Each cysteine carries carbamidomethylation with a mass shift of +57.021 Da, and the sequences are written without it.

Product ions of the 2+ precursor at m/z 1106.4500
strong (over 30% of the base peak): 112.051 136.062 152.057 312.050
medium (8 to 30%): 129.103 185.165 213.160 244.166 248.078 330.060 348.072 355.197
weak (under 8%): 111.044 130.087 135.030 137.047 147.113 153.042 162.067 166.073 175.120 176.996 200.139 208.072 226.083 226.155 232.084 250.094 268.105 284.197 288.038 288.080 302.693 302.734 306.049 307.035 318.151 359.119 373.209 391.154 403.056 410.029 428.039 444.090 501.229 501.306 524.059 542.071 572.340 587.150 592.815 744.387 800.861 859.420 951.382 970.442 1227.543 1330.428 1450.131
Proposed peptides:
1) VIAGDDDS(ph)DQEQDGDAKEPK (probable)
Elemental formula: C85H135N24O43P
Precursor mass error: +0.1 ppm
Explained intensity: 21%
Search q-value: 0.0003
Protein's organism: Neurospora crassa
Annotation:
| m/z | ion |
|---|---|
| 129.103 | y1-H2O |
| 130.087 | y1-NH3 |
| 147.113 | y1 |
| 185.165 | a2 |
| 213.160 | b2 |
| 226.155 | y2-H2O |
| 244.166 | y2 |
| 284.197 | b3 |
| 355.197 | y3-H2O |
| 373.209 | y3 |
| 501.306 | y4 |
| 572.340 | y5 |
| 744.387 | y7 |
| 859.420 | y8 |
| 951.382 | y18-H3PO4++ |
| 970.442 | y9-NH3 |
| 1227.543 | y11-NH3 |

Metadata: Sample organism: Neurospora crassa. The sample: strain: FGSC 2489; genotype: wild type; medium: Vogel's salts, pre-grown on 2% sucrose; treatment: D-xylose; dose: 2 mM; time: 2 minute; extract: IMAC phosphopeptide enrichment. Digestion: trypsin. The measurements were made on Q Exactive.